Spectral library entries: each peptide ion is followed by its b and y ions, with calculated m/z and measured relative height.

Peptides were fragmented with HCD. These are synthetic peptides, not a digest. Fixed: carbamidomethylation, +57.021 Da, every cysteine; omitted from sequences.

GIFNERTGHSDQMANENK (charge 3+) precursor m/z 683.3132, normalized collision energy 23
147.113:0.139 <y1+>
171.113:0.164 <b2+>
261.156:0.412 <y2+>
318.181:0.033 <b3+>
432.224:0.027 <b4+>
504.241:0.042 <y4+>
506.752:0.566 <b9++>
518.722:0.085 <y9++>
550.268:0.329 <b10++>
575.278:0.140 <y5+>
587.251:0.120 <y10++>
607.781:0.417 <b11++>
615.762:0.038 <y11++>
666.286:0.142 <y12++>
706.319:0.174 <y6+>
737.331:0.249 <b13++>
744.336:0.172 <y13++>
772.849:0.146 <b14++>
808.858:0.102 <y14++>
829.871:0.112 <b15++>
834.377:0.214 <y7+>
865.879:0.400 <y15++>
875.437:0.035 <b8+>
894.392:0.750 <b16++>
939.413:1.000 <y16++>
949.404:0.138 <y8+>
951.413:0.250 <b17++>
1012.496:0.033 <b9+>
1036.436:0.263 <y9+>

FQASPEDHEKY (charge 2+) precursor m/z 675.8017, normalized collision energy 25
182.081:0.034 <y1+>
276.134:0.716 <b2+>
310.176:0.069 <y2+>
347.171:0.281 <b3+>
434.203:0.078 <b4+>
439.219:0.022 <y3+>
459.204:0.028 <y7++>
576.278:0.120 <y4+>
585.265:0.114 <b10++>
602.267:0.072 <y10++>
691.305:0.042 <y5+>
775.326:0.028 <b7+>
917.400:0.519 <y7+>
1004.432:0.384 <y8+>
1041.427:0.061 <b9+>
1075.469:1.000 <y9+>

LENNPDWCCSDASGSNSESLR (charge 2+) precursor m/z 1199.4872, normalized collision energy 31
175.119:0.115 <y1+>
243.134:0.138 <b2+>
357.177:0.106 <b3+>
375.235:0.367 <y3+>
471.220:0.260 <b4+>
504.278:0.102 <y4+>
591.310:0.122 <y5+>
683.299:0.105 <b6+>
705.353:0.144 <y6+>
849.406:0.742 <y8+>
936.438:0.791 <y9+>
964.381:1.000 <y17++>
1007.475:0.771 <y10+>
1122.502:0.345 <y11+>
1209.534:0.548 <y12+>
1369.565:0.814 <y13+>
1529.595:0.960 <y14+>
1715.675:0.392 <y15+>

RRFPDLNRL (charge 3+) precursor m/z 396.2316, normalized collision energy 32
132.102:0.817 <y1+>
157.108:0.209 <b2++>
230.643:0.051 <b3++>
336.682:1.000 <b5++>
393.224:0.097 <b6++>
402.246:0.624 <y3+>
450.246:0.160 <b7++>
515.330:0.608 <y4+>
630.357:0.282 <y5+>
727.410:0.163 <y6+>